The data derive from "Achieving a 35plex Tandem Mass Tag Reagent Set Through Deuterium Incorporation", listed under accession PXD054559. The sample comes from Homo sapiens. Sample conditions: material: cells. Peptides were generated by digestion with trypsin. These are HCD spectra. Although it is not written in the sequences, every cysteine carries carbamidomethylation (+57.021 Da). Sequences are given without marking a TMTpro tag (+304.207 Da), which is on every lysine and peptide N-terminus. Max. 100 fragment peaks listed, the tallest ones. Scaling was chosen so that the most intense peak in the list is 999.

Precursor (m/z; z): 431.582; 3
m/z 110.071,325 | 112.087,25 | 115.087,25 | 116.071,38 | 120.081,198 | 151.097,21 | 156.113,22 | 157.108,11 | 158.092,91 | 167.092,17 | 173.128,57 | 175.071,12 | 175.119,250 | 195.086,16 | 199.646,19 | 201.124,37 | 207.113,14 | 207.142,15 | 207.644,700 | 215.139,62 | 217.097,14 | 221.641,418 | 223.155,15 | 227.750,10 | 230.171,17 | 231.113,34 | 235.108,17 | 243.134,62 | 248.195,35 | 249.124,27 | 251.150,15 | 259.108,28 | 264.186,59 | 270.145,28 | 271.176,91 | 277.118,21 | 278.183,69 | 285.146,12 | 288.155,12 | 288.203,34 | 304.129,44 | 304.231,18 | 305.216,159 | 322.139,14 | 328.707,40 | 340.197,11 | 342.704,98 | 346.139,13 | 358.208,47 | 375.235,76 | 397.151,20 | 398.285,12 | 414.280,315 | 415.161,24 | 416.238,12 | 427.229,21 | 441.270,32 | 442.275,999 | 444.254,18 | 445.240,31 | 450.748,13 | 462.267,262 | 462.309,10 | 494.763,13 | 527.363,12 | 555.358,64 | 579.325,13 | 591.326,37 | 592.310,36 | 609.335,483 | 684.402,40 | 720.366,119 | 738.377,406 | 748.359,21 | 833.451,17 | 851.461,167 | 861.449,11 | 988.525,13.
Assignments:
y1 +R 175.119
y2 +L 288.203
y3 +S 375.235
y4 +S 462.267
y5 +F 609.335
y6 +E 738.377
y7 +L 851.461
b1 +H 442.275
b1^2+ 221.641
b2 +L 555.358
b2^2+ 278.183
b3 +E 684.402
b3^2+ 342.704
b4^2+ +F 416.238
y1-H2O 157.108
y1-NH3 158.092
y2-NH3 271.176
y3-NH3 358.208
y4-H2O 444.254
y4-NH3 445.240
y5-H2O 591.326
y5-NH3 592.310
y6-H2O 720.366
y7-H2O 833.451
b5-H2O^2+ 450.748
a1 414.280
a2 527.363
internal-SL-CO 173.128
internal-SS 175.071
internal-SL 201.124
internal-FS-CO 207.113
internal-LE-CO 215.139
internal-FS-H2O 217.097
internal-FS 235.108
internal-LE 243.134
internal-EF-CO 249.124
internal-EF-H2O 259.108
internal-SSL-H2O 270.145
internal-EF 277.118
internal-SSL 288.155
internal-FSS-H2O 304.129
internal-FSS 322.139
Imm-H 110.071
Imm-R-NH3 112.087
Imm-F 120.081
cleaved tag 305.216
Top candidate: HLEFSSLR (secure)
Modifications: only the fixed ones
Elemental formula: C52[13C]7H94N14[15N]2O16
Share of listed intensity explained: 80%
Bonds covered: 7 of 7
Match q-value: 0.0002
Observed mass: 1291.724 Da
Order not fixed by the main ion series: none